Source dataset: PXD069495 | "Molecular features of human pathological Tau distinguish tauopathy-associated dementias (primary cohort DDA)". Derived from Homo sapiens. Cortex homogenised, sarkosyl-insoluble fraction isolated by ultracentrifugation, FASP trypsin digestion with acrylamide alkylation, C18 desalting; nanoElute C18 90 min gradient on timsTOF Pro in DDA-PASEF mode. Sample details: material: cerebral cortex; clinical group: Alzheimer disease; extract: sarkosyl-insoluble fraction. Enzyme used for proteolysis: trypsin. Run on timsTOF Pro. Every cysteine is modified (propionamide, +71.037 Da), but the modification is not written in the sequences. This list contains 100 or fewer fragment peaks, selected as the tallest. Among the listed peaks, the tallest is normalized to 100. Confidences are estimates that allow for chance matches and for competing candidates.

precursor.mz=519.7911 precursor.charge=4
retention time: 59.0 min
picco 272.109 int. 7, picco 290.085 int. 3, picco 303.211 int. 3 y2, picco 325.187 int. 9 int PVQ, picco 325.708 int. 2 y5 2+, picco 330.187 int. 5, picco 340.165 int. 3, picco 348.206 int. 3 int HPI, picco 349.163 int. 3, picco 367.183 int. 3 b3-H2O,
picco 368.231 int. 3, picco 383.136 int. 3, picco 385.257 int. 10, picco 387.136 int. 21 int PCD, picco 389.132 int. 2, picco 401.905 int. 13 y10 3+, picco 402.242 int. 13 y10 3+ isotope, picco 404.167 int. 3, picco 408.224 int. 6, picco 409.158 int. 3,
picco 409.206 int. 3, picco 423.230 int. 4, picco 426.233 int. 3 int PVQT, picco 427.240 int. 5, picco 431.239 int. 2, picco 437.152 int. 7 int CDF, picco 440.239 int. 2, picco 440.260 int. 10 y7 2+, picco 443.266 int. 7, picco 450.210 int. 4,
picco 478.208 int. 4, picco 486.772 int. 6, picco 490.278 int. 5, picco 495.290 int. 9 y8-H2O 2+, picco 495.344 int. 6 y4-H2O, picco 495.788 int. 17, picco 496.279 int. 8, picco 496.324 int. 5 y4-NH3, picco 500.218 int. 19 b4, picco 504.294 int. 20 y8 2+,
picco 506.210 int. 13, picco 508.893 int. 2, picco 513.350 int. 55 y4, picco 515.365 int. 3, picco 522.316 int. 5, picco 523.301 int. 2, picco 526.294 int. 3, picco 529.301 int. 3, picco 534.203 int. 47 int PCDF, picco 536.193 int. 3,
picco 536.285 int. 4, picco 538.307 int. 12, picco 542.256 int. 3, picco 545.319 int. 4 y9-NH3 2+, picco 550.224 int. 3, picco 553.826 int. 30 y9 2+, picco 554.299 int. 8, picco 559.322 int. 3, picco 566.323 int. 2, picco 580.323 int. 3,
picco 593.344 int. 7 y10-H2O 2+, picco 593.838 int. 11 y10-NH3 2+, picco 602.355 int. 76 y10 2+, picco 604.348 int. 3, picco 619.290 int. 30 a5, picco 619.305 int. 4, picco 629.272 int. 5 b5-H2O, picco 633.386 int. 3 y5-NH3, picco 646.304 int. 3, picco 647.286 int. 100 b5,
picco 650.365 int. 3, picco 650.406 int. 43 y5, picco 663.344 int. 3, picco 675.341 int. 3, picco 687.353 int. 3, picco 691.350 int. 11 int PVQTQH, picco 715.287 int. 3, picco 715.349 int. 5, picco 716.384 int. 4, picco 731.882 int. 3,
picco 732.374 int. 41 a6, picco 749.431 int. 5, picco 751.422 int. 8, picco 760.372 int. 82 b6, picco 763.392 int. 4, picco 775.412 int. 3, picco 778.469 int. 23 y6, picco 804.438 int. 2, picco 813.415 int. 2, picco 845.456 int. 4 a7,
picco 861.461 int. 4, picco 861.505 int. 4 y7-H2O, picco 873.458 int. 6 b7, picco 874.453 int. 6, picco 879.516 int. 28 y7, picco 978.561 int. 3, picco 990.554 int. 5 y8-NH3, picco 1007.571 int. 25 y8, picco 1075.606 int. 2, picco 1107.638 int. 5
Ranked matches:
1. IPCDFLIPVQTQHPIRK, probability 0.99
Mods: only the fixed ones
Formula: C95H154N26O24S
Calculated mass: 2075.1350 Da
Share of listed intensity explained: 74%
Bonds covered: 11 of 16
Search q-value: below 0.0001
Species: Homo sapiens
Observed mass: 2075.135 Da
Peptide ends: one end was not made by the enzyme